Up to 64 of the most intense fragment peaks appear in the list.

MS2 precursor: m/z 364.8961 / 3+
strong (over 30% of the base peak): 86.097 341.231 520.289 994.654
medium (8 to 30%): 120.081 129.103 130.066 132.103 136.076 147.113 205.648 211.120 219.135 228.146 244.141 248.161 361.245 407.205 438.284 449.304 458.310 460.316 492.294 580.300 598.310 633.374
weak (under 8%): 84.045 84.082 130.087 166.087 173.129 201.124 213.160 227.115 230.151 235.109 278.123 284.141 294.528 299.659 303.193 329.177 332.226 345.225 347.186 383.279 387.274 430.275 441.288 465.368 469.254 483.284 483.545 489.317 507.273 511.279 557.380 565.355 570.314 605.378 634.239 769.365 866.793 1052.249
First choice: SRYLLVLTK
Estimated confidence: very strong
Modified residues: none | Calculated mass: 1091.6703 Da | Precursor mass error: -3.5 ppm | Backbone bonds with an ion: 7 of 8 | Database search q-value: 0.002 | From protein: E3 ubiquitin-protein ligase RNF213 (RNF213, Q63HN8) | Precursor neutral mass: 1091.666 Da
Matched peaks:
| m/z | ion |
|---|---|
| 84.082 | Imm-K-NH3 |
| 86.097 | Imm-L/I |
| 129.103 | y1-H2O |
| 130.087 | y1-NH3 |
| 136.076 | Imm-Y |
| 147.113 | y1 |
| 227.115 | b2-NH3 |
| 230.151 | y2-H2O |
| 244.141 | b2 |
| 248.161 | y2 |
| 361.245 | y3 |
| 407.205 | b3 |
| 460.316 | y4 |
| 492.294 | a4 |
| 520.289 | b4 |
| 605.378 | a5 |
| 633.374 | b5 |
Probably co-isolated: ARIPPVAVRL [z=3] - y1 132.103, b2 228.146, b3 341.231, y3 387.274, b4 438.284, y4 458.310, y5 557.380

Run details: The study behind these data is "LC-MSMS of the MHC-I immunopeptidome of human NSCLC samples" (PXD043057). Sampled organism(s): Homo sapiens. Recorded for this sample: material: lung tumor tissue; clinical group: non-small cell lung carcinoma; extract: MHC class I immunoprecipitation (W6/32), eluted peptides. Digestion: none; peptides measured without protease treatment. The mass spectrometer was orbitrap.